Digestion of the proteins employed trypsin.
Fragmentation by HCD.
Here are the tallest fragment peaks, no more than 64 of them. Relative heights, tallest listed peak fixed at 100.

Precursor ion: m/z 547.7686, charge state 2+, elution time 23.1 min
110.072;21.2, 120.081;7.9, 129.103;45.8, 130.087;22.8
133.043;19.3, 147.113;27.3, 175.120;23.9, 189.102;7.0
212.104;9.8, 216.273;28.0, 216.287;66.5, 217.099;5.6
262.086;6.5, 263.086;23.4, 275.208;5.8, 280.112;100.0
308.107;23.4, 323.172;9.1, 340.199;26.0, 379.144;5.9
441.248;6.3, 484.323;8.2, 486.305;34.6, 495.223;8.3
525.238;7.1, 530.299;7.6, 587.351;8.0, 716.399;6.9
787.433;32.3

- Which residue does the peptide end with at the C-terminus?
  K (lysine).

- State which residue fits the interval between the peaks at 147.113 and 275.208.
  Between the peaks lies a gap of 128.095, matching lysine (K), for which the residue mass is 128.095.

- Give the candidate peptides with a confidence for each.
  C(+57.02)FAETPNKK (confident, 99%)

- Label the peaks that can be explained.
  147.113 y1; 275.208 y2; 486.305 y4; 587.351 y5; 716.399 y6; 787.433 y7; 308.107 b2; 379.144 b3; 129.103 y1-H2O; 130.087 y1-NH3; 133.043 a1; 280.112 a2; 212.104 PN internal; 340.199 PNK internal; 441.248 TPNK internal; 120.081 imm F

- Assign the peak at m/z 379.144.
  The peak at m/z 379.144 comes from b3, that is, the first 3 residues (CFA), charge 1+.

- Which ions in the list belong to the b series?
  b2 and b3.

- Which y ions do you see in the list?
  y1, y2, y4, y5, y6 and y7.